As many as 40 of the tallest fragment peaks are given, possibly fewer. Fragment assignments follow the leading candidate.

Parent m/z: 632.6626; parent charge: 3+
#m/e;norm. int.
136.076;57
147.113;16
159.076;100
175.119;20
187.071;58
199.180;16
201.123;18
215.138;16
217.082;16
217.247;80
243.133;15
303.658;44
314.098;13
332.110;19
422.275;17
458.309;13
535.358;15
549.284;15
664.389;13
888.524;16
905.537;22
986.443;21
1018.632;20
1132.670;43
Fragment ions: [(147.113, "y1"), (422.275, "y3"), (535.358, "y4"), (905.537, "y7"), (1018.632, "y8"), (1132.670, "y9"), (187.071, "b2"), (888.524, "y7-NH3"), (159.076, "a2"), (215.138, "internal-LE-CO"), (217.082, "internal-DT"), (243.133, "internal-LE"), (314.098, "internal-DDT-H2O"), (332.110, "internal-DDT")]
Peptide call: DAVDDTFNIQLELFKK 0.90
PTMs: none; Molecular formula: C86H134N20O28; Error: -0.9 ppm; Share of listed intensity explained: 57%; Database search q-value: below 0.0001; Neutral mass: 1894.966 Da; Order not fixed by the main ion series: D1-A2, V3-F7, Q10-E12, F14-K15

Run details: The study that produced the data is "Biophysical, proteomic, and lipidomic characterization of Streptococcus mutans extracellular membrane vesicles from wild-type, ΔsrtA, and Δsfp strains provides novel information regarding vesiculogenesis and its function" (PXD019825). Species of origin: Streptococcus mutans serotype C. Recorded for this sample: material: cytoplasmic membrane; medium: Terleckyj defined medium; genotype: wild type. The proteins were cleaved with trypsin. Measurements were performed with Q Exactive HF as the instrument.